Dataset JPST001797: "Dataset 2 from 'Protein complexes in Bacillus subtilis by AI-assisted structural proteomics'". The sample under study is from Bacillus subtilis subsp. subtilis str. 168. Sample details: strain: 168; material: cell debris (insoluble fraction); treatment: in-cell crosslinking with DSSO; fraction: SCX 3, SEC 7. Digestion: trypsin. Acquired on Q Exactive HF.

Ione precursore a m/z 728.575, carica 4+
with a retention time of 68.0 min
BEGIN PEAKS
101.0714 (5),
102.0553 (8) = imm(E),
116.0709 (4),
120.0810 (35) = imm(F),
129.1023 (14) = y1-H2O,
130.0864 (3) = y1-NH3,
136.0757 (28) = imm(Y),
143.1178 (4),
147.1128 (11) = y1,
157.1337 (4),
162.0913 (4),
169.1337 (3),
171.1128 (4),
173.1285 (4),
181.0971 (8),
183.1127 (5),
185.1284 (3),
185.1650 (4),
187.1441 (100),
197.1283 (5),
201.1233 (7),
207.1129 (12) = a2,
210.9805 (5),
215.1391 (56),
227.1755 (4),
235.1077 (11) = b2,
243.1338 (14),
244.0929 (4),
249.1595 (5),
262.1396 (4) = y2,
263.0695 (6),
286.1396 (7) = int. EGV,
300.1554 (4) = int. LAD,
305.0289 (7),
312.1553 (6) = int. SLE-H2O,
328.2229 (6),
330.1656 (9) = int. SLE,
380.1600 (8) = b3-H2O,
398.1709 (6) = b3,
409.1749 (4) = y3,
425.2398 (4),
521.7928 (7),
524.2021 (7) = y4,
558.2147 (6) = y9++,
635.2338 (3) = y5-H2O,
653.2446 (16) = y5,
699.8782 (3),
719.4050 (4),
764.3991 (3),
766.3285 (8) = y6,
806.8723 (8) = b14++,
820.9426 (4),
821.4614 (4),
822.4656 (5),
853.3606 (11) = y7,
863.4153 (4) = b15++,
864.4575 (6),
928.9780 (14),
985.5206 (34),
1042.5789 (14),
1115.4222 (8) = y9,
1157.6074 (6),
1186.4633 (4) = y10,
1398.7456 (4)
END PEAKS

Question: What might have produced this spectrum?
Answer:
* FSYIEETAKEEGVELADM[Oxidation]SLEDM[Oxidation]DK [99%]

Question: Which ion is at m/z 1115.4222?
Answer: The identity of the m/z 1115.4222 peak is y9: the last 9 residues (DMSLEDMDK), charge 1+.

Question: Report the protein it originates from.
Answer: Uncharacterized protein YabN (yabN, P37556), residues 453 to 477.